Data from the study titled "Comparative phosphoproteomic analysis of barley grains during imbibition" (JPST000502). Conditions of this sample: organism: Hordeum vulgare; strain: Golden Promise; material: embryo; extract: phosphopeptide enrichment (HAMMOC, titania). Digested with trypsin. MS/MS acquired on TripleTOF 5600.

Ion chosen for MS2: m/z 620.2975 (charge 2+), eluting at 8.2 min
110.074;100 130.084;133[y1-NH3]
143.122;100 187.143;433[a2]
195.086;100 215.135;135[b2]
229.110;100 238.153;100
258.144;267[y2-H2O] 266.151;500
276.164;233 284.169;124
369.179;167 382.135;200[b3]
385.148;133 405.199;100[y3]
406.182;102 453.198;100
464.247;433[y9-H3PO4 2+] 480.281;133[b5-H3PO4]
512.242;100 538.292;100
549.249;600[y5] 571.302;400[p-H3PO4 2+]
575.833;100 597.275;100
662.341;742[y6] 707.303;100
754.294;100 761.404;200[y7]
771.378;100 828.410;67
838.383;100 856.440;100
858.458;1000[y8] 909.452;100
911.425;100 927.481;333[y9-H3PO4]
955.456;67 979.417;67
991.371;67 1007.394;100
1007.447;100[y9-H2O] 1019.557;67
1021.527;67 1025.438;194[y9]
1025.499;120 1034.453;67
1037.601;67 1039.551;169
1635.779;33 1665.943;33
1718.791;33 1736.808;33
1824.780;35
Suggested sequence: TLS(ph)PVLGSEEK (confident, 99%)
Modifications: phosphorylation on S3
Formula: C50H87N12O22P
Calculated monoisotopic mass: 1238.5795 Da
Error: +0.7 ppm
Share of listed intensity explained: 57%
Cleavages seen: 6 of 10
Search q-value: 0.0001